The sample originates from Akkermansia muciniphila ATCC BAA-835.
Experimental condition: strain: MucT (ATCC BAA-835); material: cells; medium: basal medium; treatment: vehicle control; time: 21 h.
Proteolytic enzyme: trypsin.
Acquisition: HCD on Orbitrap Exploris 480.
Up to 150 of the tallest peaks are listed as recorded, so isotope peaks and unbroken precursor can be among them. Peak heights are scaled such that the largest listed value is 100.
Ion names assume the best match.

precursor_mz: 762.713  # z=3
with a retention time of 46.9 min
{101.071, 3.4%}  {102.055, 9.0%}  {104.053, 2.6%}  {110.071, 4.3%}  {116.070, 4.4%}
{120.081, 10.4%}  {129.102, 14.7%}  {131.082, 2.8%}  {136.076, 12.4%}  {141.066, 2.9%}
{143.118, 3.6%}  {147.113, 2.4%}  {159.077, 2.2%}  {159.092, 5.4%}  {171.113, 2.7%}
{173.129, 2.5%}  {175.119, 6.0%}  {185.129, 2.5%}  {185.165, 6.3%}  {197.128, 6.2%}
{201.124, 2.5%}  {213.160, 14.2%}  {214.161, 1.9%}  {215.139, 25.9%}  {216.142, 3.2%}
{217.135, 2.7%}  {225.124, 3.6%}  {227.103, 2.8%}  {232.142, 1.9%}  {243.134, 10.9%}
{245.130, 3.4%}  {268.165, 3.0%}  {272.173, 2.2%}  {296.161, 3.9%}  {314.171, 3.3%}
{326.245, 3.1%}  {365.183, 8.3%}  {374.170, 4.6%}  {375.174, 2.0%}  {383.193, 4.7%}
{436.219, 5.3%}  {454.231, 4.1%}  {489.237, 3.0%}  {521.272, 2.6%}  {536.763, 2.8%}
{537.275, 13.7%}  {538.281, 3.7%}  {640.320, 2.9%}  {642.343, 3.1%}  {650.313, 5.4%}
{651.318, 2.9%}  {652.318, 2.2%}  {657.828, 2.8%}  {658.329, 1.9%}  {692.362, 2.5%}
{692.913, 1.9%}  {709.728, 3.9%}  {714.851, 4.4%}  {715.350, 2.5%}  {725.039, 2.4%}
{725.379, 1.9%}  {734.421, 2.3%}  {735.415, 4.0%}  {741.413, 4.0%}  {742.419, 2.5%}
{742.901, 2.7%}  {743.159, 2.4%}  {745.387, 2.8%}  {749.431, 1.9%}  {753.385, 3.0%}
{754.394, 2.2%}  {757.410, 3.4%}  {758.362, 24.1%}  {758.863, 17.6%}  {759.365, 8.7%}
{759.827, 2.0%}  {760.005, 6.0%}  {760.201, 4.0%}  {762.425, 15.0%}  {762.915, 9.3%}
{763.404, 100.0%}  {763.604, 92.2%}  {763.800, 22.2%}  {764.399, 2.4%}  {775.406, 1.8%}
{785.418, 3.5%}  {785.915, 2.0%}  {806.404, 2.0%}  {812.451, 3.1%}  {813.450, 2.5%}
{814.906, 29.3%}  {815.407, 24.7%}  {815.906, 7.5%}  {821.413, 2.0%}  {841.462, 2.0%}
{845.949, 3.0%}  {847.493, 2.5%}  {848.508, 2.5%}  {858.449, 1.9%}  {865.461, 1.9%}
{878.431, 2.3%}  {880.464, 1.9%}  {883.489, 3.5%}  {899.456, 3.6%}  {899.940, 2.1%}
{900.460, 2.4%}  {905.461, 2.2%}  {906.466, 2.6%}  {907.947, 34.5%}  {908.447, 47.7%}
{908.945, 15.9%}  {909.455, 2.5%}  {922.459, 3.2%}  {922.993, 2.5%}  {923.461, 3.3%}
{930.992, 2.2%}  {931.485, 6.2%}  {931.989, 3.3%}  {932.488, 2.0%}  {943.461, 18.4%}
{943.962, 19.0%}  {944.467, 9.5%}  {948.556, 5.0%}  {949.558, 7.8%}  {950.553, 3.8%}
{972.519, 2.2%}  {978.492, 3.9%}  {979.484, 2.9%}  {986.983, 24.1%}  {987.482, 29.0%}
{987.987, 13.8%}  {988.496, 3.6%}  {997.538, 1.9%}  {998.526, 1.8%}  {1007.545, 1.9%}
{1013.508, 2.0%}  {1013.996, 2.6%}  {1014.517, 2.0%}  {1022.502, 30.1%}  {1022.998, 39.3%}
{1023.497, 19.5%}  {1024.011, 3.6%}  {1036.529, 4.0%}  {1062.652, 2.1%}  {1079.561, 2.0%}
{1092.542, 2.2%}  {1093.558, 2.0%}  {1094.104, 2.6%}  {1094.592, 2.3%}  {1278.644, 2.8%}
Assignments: y1 +R (175.12), y4 +QYA (537.28), y8^2 (536.76), y10^2 +LE (657.83), y11^2 +N (714.85), y12^2 +S (758.36), y13^2 +L (814.91), y14^2 +W (907.95), y15^2 +A (943.46), y16^2 +S (986.98), y17^2 +A (1022.50), b2 +EL (243.13), b3 +A (314.17), b8 (858.45), y13-NH3^2 (806.40), y17-H2O^2 (1013.51), y17-NH3^2 (1014.00), b2-H2O (225.12), b3-H2O (296.16), b4-H2O (383.19), b5-H2O (454.23), b7-H2O (753.39), a1 (102.06), a2 (215.14), int AS-CO (131.08), int AS-H2O (141.07), int AS (159.08), int LS-CO (173.13), int LA (185.13), int LS (201.12), immonium Q (101.07), immonium Y (136.08), immonium W (159.09), a2 isotope (216.14), y4 isotope (538.28), y10^2 isotope (658.33), y11^2 isotope (715.35), b7-H2O isotope (754.39), y12^2 isotope (758.86), y12^2 2nd isotope (759.37), y13^2 isotope (815.41), y13^2 2nd isotope (815.91), y14^2 isotope (908.45), y14^2 2nd isotope (908.95), y15^2 isotope (943.96), y15^2 2nd isotope (944.47), y16^2 isotope (987.48), y16^2 2nd isotope (987.99), y16^2 3rd isotope (988.50), y17^2 isotope (1023.00), y17^2 2nd isotope (1023.50)
Matches:
  ELASAWLSNLERYTDQYAR 0.99
Modifications: none | Chemical formula: C101H152N28O33 | Intensity explained: 51% | Cleavages seen: 11 of 18 | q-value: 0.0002 | Source protein: Serine/threonine protein kinase (Amuc_0589, B2UPE9) | Protein positions: 549-567 | Order not fixed by the main ion series: E1-L2, L10-E11, R12-D15, Q16-A18